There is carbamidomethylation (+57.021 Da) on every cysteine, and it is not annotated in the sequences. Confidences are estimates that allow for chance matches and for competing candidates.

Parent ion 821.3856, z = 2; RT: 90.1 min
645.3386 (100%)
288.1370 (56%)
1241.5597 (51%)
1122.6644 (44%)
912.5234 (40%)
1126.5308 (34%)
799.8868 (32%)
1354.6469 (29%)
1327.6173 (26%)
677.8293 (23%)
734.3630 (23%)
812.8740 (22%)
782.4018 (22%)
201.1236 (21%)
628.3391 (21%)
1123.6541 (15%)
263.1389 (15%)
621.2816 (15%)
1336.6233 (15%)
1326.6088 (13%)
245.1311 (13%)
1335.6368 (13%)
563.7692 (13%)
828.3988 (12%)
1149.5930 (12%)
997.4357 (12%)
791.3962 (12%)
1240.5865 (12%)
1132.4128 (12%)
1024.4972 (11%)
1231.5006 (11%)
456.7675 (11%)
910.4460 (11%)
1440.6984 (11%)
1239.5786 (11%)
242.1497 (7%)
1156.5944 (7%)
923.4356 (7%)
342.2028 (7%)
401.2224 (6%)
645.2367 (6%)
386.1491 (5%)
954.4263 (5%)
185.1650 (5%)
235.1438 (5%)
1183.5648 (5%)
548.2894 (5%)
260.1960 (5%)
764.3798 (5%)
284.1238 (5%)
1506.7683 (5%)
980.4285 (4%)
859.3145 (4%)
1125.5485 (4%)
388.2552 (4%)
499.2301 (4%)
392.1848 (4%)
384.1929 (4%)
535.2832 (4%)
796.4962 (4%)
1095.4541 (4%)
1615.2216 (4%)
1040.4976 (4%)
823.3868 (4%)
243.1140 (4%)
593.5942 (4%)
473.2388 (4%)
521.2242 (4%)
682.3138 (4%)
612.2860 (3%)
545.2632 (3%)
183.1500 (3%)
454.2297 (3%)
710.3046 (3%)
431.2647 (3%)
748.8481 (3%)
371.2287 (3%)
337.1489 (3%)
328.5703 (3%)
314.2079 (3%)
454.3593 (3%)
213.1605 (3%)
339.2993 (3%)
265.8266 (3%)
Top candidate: [Carbamyl]-MLLDSEQHPCQLK
Confidence in the match: secure, 99%
Other possibilities: none
Molecular formula: C68H112N20O23S2
Calculated monoisotopic mass: 1640.7651 Da
Precursor neutral mass: 1640.757 Da
Peak identities: 242.1497 int QL | 260.1960 y2 | 288.1370 b2 | 342.2028 int LLD | 371.2287 y3-17 | 386.1491 int PCQ | 388.2552 y3 | 401.2224 b3 | 499.2301 b8^2 | 548.2894 y4 | 563.7692 y9^2 | 612.2860 y10-18^2 | 621.2816 y10^2 | 645.3386 y5 | 677.8293 y11^2 | 734.3630 y12^2 | 782.4018 y6 | 812.8740 precursor-17^2 | 910.4460 y7 | 980.4285 b8-17 | 997.4357 b8 | 1126.5308 y9 | 1241.5597 y10 | 1336.6233 y11-18 | 1354.6469 y11

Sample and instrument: Sample organism: Homo sapiens. Experimental condition: run type: fraction series; material: cell lysate tryptic digest; method: 2D SCX-RP UHPLC-MS/MS, long gradients; fraction: SCX 20 mM salt step. Digestion: trypsin. Fragmentation: HCD.